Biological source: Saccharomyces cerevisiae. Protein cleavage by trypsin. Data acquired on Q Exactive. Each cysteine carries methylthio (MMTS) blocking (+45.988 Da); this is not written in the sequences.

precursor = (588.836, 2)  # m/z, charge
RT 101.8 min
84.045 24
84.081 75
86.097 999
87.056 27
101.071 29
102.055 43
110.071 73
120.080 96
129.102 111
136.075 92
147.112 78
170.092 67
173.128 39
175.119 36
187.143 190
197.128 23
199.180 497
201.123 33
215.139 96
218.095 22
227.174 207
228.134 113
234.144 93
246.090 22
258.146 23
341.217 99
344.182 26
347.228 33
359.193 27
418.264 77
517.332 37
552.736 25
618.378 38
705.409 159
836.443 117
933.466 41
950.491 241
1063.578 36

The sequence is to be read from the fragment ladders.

With m/z 588.836 and charge 2+, the precursor has a neutral mass of 1175.657 Da.

The y ladder begins at 19.018 (water plus a proton) and is read from the C-terminus:
y1 147.112: +128.094 = K
y2 234.144: +87.032 = S
y3 347.228: +113.084 = L/I
y4 418.264: +71.036 = A
y5 517.332: +99.068 = V
y6 618.378: +101.046 = T
y7 705.409: +87.031 = S
y8 836.443: +131.034 = M
y9 950.491: +114.048 = N
y10 1063.578: +113.087 = L/I
From: last y ion; to: whole peptide (MH+); difference: 113.09 = L/I

Series: b; read from: N-terminus; start: a proton (1.007):
b2 227.174: +226.167 = perhaps L/I + L/I
b3 341.217: +114.043 = N

The spectrum matches ILNMSTVALSK, whose calculated mass is 1175.658 Da. These steps cannot tell L from I.

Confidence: confident
Peak labels: [(86.097, "Imm-L/I"), (199.180, "a2"), (950.491, "y9"), (227.174, "b2"), (705.409, "y7"), (836.443, "y8"), (228.134, "int. LN"), (129.102, "y1-H2O"), (341.217, "b3"), (234.144, "y2"), (147.112, "y1"), (418.264, "y4"), (84.081, "Imm-K-NH3"), (933.466, "y9-NH3"), (173.128, "int. TV-CO"), (618.378, "y6"), (517.332, "y5"), (1063.578, "y10"), (347.228, "y3"), (201.123, "int. TV"), (87.056, "Imm-N"), (359.193, "int. STVA"), (218.095, "int. NM-CO"), (246.090, "int. NM")]